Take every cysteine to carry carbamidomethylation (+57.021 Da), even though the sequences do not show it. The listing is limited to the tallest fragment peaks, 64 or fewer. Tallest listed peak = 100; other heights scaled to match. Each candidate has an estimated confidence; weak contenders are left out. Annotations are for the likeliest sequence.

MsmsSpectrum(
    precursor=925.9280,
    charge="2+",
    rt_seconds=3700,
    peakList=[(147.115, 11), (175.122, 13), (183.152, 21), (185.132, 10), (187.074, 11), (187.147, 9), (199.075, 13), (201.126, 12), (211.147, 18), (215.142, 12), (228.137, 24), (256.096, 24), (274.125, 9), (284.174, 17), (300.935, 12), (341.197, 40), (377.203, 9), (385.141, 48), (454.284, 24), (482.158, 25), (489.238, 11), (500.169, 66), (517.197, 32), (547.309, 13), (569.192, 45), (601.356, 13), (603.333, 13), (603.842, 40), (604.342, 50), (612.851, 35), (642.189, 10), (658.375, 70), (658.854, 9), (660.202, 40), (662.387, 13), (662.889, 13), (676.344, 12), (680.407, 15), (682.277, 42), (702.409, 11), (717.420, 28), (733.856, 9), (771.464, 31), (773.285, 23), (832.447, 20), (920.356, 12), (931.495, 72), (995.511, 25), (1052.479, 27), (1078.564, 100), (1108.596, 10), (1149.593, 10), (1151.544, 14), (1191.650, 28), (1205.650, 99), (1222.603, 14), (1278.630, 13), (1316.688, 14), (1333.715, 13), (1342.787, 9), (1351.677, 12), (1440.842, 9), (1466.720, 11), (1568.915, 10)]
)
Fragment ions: y1 +K 147.115, y2 +H 284.174, y3 +G 341.197, y4 +L 454.284, y5 +F 601.356, y6 +G 658.375, y7 +L 771.464, y8 +C 931.495, y9 +F 1078.564, y10 +L 1191.650, y11 +C 1351.677, y11^2 676.344, y12 +D 1466.720, y12^2 733.856, b2 +TN(-17.03) 199.075, b3 +G 256.096, b4 +E 385.141, b5 +D 500.169, b6 +C 660.202, b7 +L 773.285, b8 +F 920.356, b5-18 482.158, b6-18 642.189, int(GE) 187.074, int(CL) 274.125
Proposed peptide: TN(-17.03)GEDCLFCLGFLGHK - 75%

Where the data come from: Experimental condition: material: bacterial cells; medium: meat simulation medium; time: exponential growth phase. Proteins were digested with trypsin. Mass spectrometer: Q Exactive HF-X. Fragmentation method: HCD.